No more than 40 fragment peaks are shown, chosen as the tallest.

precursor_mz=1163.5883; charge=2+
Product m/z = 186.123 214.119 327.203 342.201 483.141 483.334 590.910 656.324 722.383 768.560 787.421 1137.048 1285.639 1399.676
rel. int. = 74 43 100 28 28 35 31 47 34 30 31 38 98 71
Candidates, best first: {"NVLLDWSVNPIQQYSYTTGK": "strong"}
PTMs: none
Monoisotopic mass: 2325.1641 Da
Error: -0.9 ppm
Explained intensity: 67%
Cleavages seen: 5 of 19
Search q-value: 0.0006
Neutral mass: 2325.162 Da
Ions assigned: 186.123 = a2, 214.119 = b2, 327.203 = b3, 342.201 = int(LLD), 656.324 = y6, 1285.639 = y11, 1399.676 = y12

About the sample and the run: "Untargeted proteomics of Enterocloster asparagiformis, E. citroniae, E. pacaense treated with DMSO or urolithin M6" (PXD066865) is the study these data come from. Sample details: material: cell lysate; treatment: vehicle (DMSO); time: 4 h. Protease for the digest: trypsin. Acquisition instrument: Orbitrap Fusion.